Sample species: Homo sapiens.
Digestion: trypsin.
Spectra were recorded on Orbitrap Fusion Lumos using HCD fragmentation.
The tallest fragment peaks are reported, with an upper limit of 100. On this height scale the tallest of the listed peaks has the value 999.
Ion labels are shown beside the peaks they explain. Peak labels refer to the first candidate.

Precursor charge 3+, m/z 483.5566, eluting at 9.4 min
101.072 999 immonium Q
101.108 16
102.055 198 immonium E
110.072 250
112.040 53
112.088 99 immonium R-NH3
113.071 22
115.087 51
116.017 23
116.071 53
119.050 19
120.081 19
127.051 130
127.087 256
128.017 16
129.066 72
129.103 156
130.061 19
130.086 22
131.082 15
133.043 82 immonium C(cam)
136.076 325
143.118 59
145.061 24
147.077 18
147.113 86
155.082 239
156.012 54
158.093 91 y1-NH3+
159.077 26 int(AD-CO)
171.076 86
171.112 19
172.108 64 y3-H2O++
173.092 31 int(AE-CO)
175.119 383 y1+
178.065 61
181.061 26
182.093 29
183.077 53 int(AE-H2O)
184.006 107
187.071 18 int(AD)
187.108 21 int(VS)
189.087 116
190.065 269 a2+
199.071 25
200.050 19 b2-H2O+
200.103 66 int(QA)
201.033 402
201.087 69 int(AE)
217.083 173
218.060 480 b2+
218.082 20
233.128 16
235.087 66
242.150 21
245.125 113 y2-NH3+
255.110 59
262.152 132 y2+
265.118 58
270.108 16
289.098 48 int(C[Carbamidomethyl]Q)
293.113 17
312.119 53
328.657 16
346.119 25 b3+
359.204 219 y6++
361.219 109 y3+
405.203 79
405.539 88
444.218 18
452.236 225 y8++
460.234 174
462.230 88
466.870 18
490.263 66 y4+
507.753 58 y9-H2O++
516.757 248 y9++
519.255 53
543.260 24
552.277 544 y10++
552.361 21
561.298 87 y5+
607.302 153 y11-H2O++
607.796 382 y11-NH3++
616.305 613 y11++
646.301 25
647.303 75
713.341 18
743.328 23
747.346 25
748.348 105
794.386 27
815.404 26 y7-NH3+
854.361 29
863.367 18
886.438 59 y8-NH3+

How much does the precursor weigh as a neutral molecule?
By the relation M = (m/z − 1.00728) × 3, M is 1447.648 Da.

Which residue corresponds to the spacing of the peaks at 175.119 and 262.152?
gap=87.033; residue=serine (S); residue mass=87.032

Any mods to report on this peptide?
The answer is yes: carbamidomethylation on C2.

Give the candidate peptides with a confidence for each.
GC[Carbamidomethyl]QAEADRAEVSR (secure)

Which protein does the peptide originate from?
RRP12-like protein (RRP12, Q5JTH9), residues 672 to 684.